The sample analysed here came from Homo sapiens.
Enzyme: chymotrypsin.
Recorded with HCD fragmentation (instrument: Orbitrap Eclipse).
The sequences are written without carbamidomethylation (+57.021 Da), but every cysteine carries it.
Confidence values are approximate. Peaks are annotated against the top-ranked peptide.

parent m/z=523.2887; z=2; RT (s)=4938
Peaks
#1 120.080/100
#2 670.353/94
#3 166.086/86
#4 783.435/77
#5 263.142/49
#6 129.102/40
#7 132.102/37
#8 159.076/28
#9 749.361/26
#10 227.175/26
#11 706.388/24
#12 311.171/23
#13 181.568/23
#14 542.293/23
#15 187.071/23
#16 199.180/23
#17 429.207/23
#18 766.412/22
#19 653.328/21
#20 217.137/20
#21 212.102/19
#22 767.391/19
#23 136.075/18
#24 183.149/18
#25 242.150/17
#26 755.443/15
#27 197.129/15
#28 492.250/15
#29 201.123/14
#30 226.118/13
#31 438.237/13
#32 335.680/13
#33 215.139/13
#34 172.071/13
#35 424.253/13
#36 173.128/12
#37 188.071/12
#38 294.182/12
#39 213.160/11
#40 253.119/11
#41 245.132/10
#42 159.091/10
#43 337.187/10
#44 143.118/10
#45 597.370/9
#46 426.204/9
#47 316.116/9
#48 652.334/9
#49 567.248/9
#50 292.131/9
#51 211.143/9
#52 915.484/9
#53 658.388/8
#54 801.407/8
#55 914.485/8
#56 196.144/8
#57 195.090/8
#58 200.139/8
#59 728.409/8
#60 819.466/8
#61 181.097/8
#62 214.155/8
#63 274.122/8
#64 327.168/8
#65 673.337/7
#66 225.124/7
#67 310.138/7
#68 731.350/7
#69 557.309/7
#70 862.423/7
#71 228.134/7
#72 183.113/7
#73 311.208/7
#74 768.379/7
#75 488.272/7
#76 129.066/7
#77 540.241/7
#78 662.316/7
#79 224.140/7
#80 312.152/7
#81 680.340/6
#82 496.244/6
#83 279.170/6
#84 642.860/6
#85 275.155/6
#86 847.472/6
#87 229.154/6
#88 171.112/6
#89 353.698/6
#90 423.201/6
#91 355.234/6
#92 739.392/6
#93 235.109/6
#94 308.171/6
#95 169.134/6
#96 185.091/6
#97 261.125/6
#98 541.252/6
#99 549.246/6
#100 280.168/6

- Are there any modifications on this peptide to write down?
  Modifications to report: none.

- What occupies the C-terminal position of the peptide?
  Residue: leucine or isoleucine (L/I).

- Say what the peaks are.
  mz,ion
670.353,b6
783.435,b7
263.142,y2
132.102,y1
159.076,a2
542.293,b5
187.071,b2
429.207,b4
766.412,b7-NH3
653.328,b6-NH3
755.443,a7
335.680,b6(2+)
245.132,y2-H2O
652.334,b6-H2O
915.484,b8+i
914.485,b8
327.168,b6-NH3(2+)
355.234,int. LQI

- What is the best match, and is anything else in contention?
  DANKLQIML
Confidence: 95%